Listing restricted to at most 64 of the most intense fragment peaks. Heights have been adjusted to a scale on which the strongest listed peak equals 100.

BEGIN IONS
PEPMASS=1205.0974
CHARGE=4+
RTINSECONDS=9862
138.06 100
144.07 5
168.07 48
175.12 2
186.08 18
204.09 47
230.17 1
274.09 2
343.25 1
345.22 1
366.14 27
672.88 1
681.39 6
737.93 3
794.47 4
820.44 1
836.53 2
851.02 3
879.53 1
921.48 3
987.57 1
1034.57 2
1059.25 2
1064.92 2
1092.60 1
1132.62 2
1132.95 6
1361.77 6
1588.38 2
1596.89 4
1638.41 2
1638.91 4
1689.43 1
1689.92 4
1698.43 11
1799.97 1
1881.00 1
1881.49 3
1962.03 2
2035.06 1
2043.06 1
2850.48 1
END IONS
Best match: (tmt)-LSLHRPALEDLLLGSEAN(HexNAc4Hex5)LTC(cam)TLTGLR selected as M+2
Confidence: 0.90
Molecular formula: C198[13C]4H341N42[15N]O88S | Calculated mass: 4814.3355 Da | Explained intensity: 94% | Bonds covered: 13 of 26 | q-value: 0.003 | Neutral mass: 4816.360 Da (M+2 peak)
Identified fragments: 175.12 = y1; 345.22 = y3; 820.44 = y7; 921.48 = y8; 1034.57 = y9; 343.25 = b1; 836.53 = b5; 1361.77 = b10; 681.39 = b10^2+; 737.93 = b11^2+; 794.47 = b12^2+; 851.02 = b13^2+; 879.53 = b14^2+; 987.57 = b16^2+; 672.88 = b10-NH3^2+; 138.06 = oxonium HexNAc fragment; 144.07 = oxonium HexNAc fragment; 168.07 = oxonium HexNAc-2H2O; 186.08 = oxonium HexNAc-H2O; 204.09 = oxonium HexNAc; 366.14 = oxonium HexHexNAc; 1064.92 = Y0^3+; 1132.62 = Y1^3+; 1596.89 = Y0^2+; 1698.43 = Y1^2+; 1799.97 = Y2^2+; 1881.00 = Y3^2+; 1962.03 = Y4^2+; 2043.06 = Y5^2+; 230.17 = whole tag; 1132.95 = Y1^3+ 13C; 1881.49 = Y3^2+ 13C

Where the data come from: The specimen is from Homo sapiens. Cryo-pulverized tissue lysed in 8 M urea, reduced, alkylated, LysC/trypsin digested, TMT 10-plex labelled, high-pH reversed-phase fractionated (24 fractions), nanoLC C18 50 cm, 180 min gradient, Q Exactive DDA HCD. Sample conditions: material: lung tissue; clinical group: never-smoker lung adenocarcinoma without EGFR or ALK alteration; extract: tryptic peptides, high-pH reversed-phase fraction, global proteome; fraction: 10. Protease used: trypsin. Fragmentation: HCD; instrument: Q Exactive.